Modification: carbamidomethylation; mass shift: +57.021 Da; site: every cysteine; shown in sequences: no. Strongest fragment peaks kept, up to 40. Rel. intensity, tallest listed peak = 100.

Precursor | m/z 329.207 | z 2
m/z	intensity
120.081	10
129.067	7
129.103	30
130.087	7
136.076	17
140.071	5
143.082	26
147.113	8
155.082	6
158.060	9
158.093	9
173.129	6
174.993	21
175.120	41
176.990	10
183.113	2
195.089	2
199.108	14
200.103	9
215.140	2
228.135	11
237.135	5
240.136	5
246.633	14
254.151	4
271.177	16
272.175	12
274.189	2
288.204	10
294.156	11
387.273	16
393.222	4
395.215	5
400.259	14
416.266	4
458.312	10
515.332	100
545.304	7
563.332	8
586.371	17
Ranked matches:
- AAGAVIR (near certain, 99%)
Mods: none
Monoisotopic mass: 656.3970 Da
Intensity explained: 53%
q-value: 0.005
Source protein: Glutamine-dependent NAD(+) synthetase (At1g55090, Q9C723)
Residues: 34-40
Organism: Arabidopsis thaliana
Observed mass: 656.399 Da
Order not fixed by the main ion series: none
Assignments:
120.081	10	?
129.067	7	int AG
129.103	30	?
130.087	7	?
136.076	17	?
140.071	5	?
143.082	26	b2
147.113	8	?
155.082	6	?
158.060	9	?
158.093	9	y1-NH3
173.129	6	?
174.993	21	?
175.120	41	y1
176.990	10	?
183.113	2	?
195.089	2	?
199.108	14	?
200.103	9	b3
215.140	2	?
228.135	11	int GAV
237.135	5	?
240.136	5	?
246.633	14	?
254.151	4	?
271.177	16	y2-NH3
272.175	12	?
274.189	2	?
288.204	10	y2
294.156	11	?
387.273	16	y3
393.222	4	?
395.215	5	?
400.259	14	?
416.266	4	?
458.312	10	y4
515.332	100	y5
545.304	7	?
563.332	8	?
586.371	17	y6

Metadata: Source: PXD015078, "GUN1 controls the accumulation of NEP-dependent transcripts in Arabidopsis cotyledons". The origin of the sample is Arabidopsis thaliana. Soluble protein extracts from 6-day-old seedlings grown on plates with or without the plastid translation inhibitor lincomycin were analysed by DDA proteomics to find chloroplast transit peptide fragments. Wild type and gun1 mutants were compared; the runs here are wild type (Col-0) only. Sample details: strain: Col-0; genotype: wild type; material: seedlings (cotyledons); treatment: none (no lincomycin); time: 6 days after sowing; extract: soluble protein fraction. Protein digestion was performed with trypsin. Source instrument: Q Exactive.